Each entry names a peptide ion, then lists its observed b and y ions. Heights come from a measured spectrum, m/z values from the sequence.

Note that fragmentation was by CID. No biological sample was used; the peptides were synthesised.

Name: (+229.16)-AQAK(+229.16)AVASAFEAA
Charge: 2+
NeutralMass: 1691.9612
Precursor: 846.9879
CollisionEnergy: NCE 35
mz: [301.207,429.266,500.303,514.337,549.855,593.371,595.272,628.890,632.859,666.309,696.888,702.424,765.378,766.945,802.464,857.561,928.598,1027.666,1098.703,1185.736,1193.673,1256.773,1264.710,1392.768]
intensity: [3,5,4,16,13,19,2,31,3,3,1,28,2,100,86,3,4,7,6,3,1,2,2,1]
ion: ["b1","b2","b3","b6++","b7++","b8++","y6","b9++","y11++","y7","y12++","b10++","y8","b11++","b12++","b4","b5","b6","b7","b8","y10","b9","y11","y12"]

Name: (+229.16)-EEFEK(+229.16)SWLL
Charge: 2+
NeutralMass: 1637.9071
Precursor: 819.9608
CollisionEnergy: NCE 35
mz: [359.213,488.255,518.297,561.316,576.337,604.832,635.324,640.858,697.871,754.414,764.366,875.555,1004.598,1121.624,1151.666,1208.656,1280.709]
intensity: [5,13,3,17,2,34,6,2,100,88,16,12,4,1,11,3,7]
ion: ["b1","b2","y4","b5++","y7++","b6++","b3","y8++","b7++","b8++","b4","y5","y6","b5","y7","b6","y8"]

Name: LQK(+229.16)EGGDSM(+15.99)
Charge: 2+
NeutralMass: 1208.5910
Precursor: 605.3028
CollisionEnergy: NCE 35
mz: [242.150,253.085,364.729,368.112,393.240,421.750,425.134,479.264,482.155,484.731,522.780,548.761,599.408,611.198,728.450,785.472,842.493,957.520,968.456,1044.552]
intensity: [18,42,2,9,2,4,5,25,35,18,85,22,33,4,60,33,32,100,88,60]
ion: ["b2","y2","b4++","y3","b5++","b6++","y4","b7++","y5","y7++","b8++","y8++","b3","y6","b4","b5","b6","b7","y7","b8"]

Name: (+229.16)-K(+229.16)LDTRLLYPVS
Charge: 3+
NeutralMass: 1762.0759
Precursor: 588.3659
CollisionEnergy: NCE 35
mz: [294.218,302.171,350.760,408.273,424.255,465.234,536.848,593.390,649.932,731.463,779.990,815.539,829.524,948.551]
intensity: [3,8,3,80,8,3,5,3,23,100,3,20,23,20]
ion: ["b1++","y3","b2++","b3++","y7++","y4","b5++","b6++","b7++","b8++","b9++","b3","b10++","y8"]

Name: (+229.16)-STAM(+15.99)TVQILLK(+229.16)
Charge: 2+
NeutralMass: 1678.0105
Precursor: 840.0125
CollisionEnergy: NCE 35
mz: [317.202,376.276,418.250,471.831,489.360,602.444,631.391,636.322,681.915,715.528,737.370,843.586,942.655,964.497,1043.703,1077.581,1190.738,1261.775,1303.749,1362.823]
intensity: [12,93,16,3,100,81,1,19,2,43,29,16,39,35,36,38,47,9,42,7]
ion: ["b1","y1","b2","y6++","y2","y3","y9++","b4","y10++","y4","b5","y5","y6","b7","y7","b8","y8","y9","b10","y10"]

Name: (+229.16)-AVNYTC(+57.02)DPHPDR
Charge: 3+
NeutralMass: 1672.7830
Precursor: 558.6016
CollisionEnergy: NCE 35
mz: [175.119,262.632,290.146,301.207,311.159,368.672,387.199,400.276,448.688,499.211,514.319,524.258,580.743,621.310,637.765,644.303,677.382,687.299,692.829,736.337,750.343,778.430,896.368,938.460,997.416,1053.487]
intensity: [17,5,7,6,100,7,82,7,12,13,51,17,9,55,4,40,30,3,9,12,23,17,13,4,3,71]
ion: ["y1","y4++","y2","b1","y5++","y6++","y3","b2","y7++","y8++","b3","y4","y9++","y5","y10++","b9++","b4","y11++","b10++","y6","b11++","b5","y7","b6","y8","b7"]